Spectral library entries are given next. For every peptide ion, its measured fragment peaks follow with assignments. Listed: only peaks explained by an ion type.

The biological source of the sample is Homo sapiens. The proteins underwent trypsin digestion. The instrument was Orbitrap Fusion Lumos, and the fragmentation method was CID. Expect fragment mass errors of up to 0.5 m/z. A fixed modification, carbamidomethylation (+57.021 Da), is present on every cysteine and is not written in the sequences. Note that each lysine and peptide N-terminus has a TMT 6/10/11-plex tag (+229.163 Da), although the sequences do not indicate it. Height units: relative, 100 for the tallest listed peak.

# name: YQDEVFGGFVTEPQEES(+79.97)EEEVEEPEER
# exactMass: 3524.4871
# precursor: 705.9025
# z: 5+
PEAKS
	265.89 = 16.4 (y4++)
	304.18 = 7.2 (y2)
	521.23 = 7.7 (b2)
	530.24 = 83.9 (y4)
	531.21 = 10.7 (y4 13C)
	563.30 = 35.0 (b8++)
	659.25 = 50.5 (y5)
	736.92 = 23.8 (y12-H3PO4++ or b11++)
	765.36 = 39.5 (b4)
	766.26 = 10.5 (b4 13C)
	770.24 = 6.6 (y6-H2O)
	785.83 = 17.1 (y12++)
	788.22 = 56.3 (y6)
	789.26 = 10.8 (y6 13C)
	864.41 = 100.0 (b5)
	887.30 = 10.0 (y7)
	962.84 = 41.6 (y15++)
	1011.39 = 10.1 (b6)
	1078.07 = 13.6 (y17++)
	1125.42 = 11.0 (b8)
Posterior probability: 0.98

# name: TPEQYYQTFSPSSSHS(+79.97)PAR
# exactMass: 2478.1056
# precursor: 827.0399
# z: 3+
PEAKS
	343.18 = 25.8 (y3)
	412.21 = 8.5 (y4-H3PO4)
	503.45 = 33.5 (y9++)
	510.05 = 9.0 (y4)
	546.81 = 21.5 (y10++)
	549.27 = 9.9 (y5-H3PO4)
	557.25 = 14.6 (b3)
	647.21 = 8.6 (y5)
	671.02 = 21.2 (y12++)
	685.47 = 100.0 (b9-H2O++ or b4)
	723.31 = 18.8 (y7-H3PO4)
	734.17 = 10.4 (y6)
	737.94 = 33.3 (b10++)
	816.52 = 19.0 (y14++)
	848.26 = 95.2 (b5)
	849.32 = 25.0 (b5 13C)
	985.61 = 9.3 (b15++)
	1005.24 = 83.9 (y9)
	1006.37 = 33.8 (y9 13C)
	1011.28 = 66.1 (b6)
	1012.29 = 34.8 (b6 13C)
	1020.06 = 48.1 (b16-H3PO4++)
	1069.01 = 9.3 (b16++)
	1092.28 = 41.5 (y10)
	1093.32 = 15.1 (y10 13C)
	1139.58 = 45.2 (b7)
	1152.95 = 13.7 (b18++)
	1239.31 = 21.9 (y11)
	1240.45 = 23.5 (b8)
	1241.37 = 16.6 (b8 13C)
	1340.47 = 15.8 (y12)
	1387.71 = 12.7 (b9)
	1388.59 = 9.2 (b9 13C)
	1474.66 = 27.1 (b10)
	1475.64 = 12.4 (b10 13C)
Posterior probability: 0.98

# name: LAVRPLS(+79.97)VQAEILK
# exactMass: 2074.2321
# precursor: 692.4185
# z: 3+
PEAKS
	335.44 = 31.7 (b4++)
	343.23 = 17.4 (b1)
	376.33 = 60.7 (y1)
	377.40 = 15.2 (y1 13C)
	414.23 = 14.6 (b2)
	474.87 = 92.4 (b7-H3PO4++)
	489.33 = 78.6 (y2)
	490.40 = 15.7 (y2 13C)
	513.31 = 21.0 (b3)
	524.63 = 76.0 (b8-H3PO4++)
	588.58 = 84.1 (b9-H3PO4++)
	602.33 = 63.2 (y3)
	603.30 = 25.4 (y3 13C)
	637.48 = 46.9 (b9++)
	652.46 = 38.0 (b4-NH3)
	672.98 = 52.5 (b10++)
	688.55 = 100.0 (b11-H3PO4++)
	731.38 = 51.0 (y4)
	732.29 = 9.9 (y4 13C)
	737.73 = 40.8 (b11++)
	745.08 = 87.3 (b12-H3PO4++)
	930.63 = 37.4 (y6)
Posterior probability: 0.99